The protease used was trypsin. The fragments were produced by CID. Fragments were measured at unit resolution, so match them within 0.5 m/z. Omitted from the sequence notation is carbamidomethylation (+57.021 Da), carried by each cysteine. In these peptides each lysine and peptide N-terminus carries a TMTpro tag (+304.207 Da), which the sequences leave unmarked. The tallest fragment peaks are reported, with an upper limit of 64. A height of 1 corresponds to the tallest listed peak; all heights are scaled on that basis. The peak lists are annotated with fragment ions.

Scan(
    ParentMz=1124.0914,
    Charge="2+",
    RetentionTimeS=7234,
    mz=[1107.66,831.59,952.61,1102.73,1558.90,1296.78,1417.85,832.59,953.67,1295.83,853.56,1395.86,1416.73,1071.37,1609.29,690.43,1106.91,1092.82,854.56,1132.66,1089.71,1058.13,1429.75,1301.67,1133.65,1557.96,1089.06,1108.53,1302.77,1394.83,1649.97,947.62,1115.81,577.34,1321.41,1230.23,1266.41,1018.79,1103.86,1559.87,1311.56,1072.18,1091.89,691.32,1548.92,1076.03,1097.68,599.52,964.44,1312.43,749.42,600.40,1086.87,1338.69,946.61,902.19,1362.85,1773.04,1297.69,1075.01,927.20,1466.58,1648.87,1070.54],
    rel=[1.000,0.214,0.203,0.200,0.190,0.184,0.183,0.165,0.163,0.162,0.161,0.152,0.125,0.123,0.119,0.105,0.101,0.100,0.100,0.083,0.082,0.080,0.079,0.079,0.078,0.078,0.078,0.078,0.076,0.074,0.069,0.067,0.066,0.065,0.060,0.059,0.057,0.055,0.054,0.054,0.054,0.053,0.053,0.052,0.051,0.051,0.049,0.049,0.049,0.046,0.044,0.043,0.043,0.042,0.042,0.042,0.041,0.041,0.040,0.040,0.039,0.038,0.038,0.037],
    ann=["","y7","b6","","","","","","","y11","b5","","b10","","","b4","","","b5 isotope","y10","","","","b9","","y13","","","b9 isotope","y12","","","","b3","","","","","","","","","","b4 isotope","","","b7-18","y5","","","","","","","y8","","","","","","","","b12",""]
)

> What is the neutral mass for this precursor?
With 1.00728 as the proton mass, (m/z − 1.00728) × 2 = 2246.168 Da.

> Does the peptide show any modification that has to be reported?
No, none to report.

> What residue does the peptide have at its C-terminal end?
Arginine, R.

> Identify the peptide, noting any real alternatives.
GNTLYVYGEDMTPTLLR (99%)

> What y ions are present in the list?
y5, y7, y8, y10, y11, y12 and y13.

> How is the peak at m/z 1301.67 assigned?
The ion b9 gives the peak at m/z 1301.67; it corresponds to the first 9 residues (GNTLYVYGE), charge 1+.

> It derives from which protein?
Negative elongation factor E (NELFE, P18615), residues 261 to 277.

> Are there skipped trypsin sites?
None.